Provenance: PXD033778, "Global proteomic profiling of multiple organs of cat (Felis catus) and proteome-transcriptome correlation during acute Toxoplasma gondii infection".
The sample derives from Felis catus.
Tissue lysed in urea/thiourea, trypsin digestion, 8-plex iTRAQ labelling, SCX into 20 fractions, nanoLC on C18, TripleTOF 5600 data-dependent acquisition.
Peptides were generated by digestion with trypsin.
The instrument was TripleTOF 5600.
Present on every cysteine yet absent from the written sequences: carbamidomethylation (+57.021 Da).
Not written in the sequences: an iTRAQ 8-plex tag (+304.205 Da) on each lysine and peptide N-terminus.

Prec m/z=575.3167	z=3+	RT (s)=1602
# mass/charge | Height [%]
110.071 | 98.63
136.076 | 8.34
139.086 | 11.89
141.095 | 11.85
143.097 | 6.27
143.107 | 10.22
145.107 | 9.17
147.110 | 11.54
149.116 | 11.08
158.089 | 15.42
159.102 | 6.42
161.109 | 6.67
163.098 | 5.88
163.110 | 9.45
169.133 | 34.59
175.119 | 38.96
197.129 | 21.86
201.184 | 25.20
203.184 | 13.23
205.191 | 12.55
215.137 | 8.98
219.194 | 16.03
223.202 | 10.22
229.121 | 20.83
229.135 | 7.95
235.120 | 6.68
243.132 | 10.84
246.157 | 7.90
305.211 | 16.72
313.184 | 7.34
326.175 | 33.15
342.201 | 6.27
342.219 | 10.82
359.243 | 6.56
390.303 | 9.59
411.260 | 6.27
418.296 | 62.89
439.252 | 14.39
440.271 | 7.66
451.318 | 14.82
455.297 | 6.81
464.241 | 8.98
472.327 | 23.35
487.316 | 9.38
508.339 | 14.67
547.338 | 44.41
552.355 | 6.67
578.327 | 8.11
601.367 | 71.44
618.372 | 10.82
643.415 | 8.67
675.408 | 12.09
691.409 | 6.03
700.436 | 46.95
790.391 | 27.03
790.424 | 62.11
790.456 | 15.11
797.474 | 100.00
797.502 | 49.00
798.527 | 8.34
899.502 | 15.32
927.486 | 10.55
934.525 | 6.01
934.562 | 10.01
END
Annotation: 110.071 imm(H), 169.133 internal PV-CO, 175.119 y1, 197.129 internal PV, 215.137 internal EL-CO, 235.120 internal HP, 243.132 internal EL, 246.157 y2, 305.211 whole tag, 342.201 internal VEL, 342.219 y3-NH3, 359.243 y3, 390.303 a1, 418.296 b1, 439.252 internal PVEL, 455.297 y4-NH3, 464.241 b6^2+, 472.327 y4, 547.338 b2, 601.367 y5, 618.372 b3, 675.408 b4, 700.436 y6, 790.424 b5, 797.502 y7, 927.486 b6, 934.562 y8
Shortlist:
- LEAGDHPVELLAR (fairly high, 90%)
Modifications: only the fixed ones
Elemental formula: C69[13C]7H126N21[15N]O23
Precursor mass error: -16.7 ppm
Matched intensity: 58%
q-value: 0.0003
Source protein: SPARC (SPARC, A0ABI7ZTG9)
Location: 211-223
Neutral mass: 1722.928 Da
Order taken from the database: none